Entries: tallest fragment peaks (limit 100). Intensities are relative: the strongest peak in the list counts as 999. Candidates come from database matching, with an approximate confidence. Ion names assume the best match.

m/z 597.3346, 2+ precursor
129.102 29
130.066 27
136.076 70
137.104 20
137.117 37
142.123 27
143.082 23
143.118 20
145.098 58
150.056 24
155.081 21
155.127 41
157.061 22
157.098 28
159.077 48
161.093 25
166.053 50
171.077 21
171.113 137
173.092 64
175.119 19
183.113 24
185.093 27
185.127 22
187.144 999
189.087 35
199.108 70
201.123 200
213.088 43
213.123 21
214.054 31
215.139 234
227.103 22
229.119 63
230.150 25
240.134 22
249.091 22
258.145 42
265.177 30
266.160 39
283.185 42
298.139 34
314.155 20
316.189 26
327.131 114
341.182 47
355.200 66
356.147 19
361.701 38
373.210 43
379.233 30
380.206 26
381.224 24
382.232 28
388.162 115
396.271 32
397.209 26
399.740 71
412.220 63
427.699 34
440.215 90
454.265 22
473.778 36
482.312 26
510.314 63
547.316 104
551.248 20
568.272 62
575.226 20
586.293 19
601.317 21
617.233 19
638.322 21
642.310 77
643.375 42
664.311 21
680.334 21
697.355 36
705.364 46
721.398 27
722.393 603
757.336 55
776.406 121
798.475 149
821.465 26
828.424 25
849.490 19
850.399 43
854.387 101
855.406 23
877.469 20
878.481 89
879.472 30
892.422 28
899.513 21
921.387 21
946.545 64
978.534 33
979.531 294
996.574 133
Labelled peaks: 155.13 is y_1, 283.19 is y_2, 396.27 is y_3, 510.31 is y_4, 722.39 is y_6, 361.70 is y_6^2, 821.47 is y_7, 878.48 is y_8, 979.53 is y_9, 215.14 is b_2, 316.19 is b_3, 373.21 is b_4, 137.12 is y_1-18, 265.18 is y_2-18, 266.16 is y_2-17, 705.36 is y_6-17, 355.20 is b_4-18, 454.27 is b_5-18, 187.14 is a_2, 129.10 is internal-GV-28, 157.10 is internal-GV, 159.08 is internal-TG, 185.09 is internal-PD-28, 213.09 is internal-PD, 240.13 is internal-TGV-18, 258.15 is internal-TGV, 327.13 is internal-PDN, 440.22 is internal-PDNI, 568.27 is internal-PDNIQ
Candidate peptides:
#1 TITGVPDNIQK[Label:13C(6)15N(2)] - 99%
Modified residues: a heavy SILAC label on K11 | Calculated monoisotopic mass: 1192.6543 Da | Precursor mass error: +0.3 ppm | Protein's organism: Homo sapiens | Observed mass: 1192.655 Da | Residues whose order the peaks leave open: T1-I2, P6-D7

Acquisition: The material is from Homo sapiens. The sample: strain: HAP1; material: cells; dose: 5 µM; time: 4 hours; extract: diGly (ubiquitin remnant) peptide enrichment. Digestion protease: trypsin. Instrument used: Q Exactive Plus. Fragmentation used: HCD.